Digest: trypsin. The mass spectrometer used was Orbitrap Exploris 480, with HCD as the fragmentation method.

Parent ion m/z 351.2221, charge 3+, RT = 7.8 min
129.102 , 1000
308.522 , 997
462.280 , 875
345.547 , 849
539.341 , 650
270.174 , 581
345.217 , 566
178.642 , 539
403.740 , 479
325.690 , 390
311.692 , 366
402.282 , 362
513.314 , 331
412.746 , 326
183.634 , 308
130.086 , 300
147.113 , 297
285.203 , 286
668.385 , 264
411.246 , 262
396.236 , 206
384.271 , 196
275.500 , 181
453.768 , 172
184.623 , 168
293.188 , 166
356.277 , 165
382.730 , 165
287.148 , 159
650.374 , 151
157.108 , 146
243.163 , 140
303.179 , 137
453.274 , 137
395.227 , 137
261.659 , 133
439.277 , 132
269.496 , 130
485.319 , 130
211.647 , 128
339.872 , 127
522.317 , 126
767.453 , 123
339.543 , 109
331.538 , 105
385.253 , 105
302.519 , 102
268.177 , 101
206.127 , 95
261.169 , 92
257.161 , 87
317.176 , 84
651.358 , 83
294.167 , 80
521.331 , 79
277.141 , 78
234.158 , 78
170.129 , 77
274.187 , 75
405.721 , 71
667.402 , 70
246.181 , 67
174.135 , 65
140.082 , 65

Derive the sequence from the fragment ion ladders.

Neutral mass 1050.644 Da (precursor m/z 351.2221, 3+).

y series from the C-terminal end, starting value H2O + H+ (19.018):
y1 147.113: +128.095 = K
y2 246.181: +99.068 = V
y3 402.282: +156.101 = R
y4 539.341: +137.059 = H
y5 668.385: +129.044 = E
y6 767.453: +99.068 = V
What is left from the last y ion to MH+: 284.20 = a gap, perhaps K + R

b fragments, read from the N-terminus, starting with one proton (1.007):
b2 285.203: +284.196 = a gap, perhaps K + R
b3 384.271: +99.068 = V
b4 513.314: +129.043 = E
b5 650.374: +137.060 = H
MH+ - H2O - last b ion: 383.27 = an unresolved gap

The steps fix [284.196 Da]VEHRVK, where a mass stands for residues that they leave open.

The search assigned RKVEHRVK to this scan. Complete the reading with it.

284.196 Da is RK, whose residues add up to 284.196.
Calculated mass 1050.641 Da; observed 1050.644 Da.

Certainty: 99%
Assigned peaks: 129.10: y1-18, 345.55: prec-17(3+), 539.34: y4, 270.17: y4(2+), 345.22: prec-18(3+), 403.74: b6(2+), 325.69: b5(2+), 402.28: y3, 513.31: b4, 183.63: b3-18(2+), 130.09: y1-17, 147.11: y1, 285.20: b2, 668.39: y5, 384.27: b3, 356.28: a3, 650.37: b5, 453.27: b7(2+), 395.23: b6-17(2+), 261.66: y4-17(2+), 439.28: y7-18(2+), 485.32: a4, 522.32: y4-17, 767.45: y6, 385.25: y3-17, 268.18: b2-17, 257.16: b4(2+), 317.18: b5-17(2+), 651.36: y5-17, 294.17: int HR, 521.33: y4-18, 246.18: y2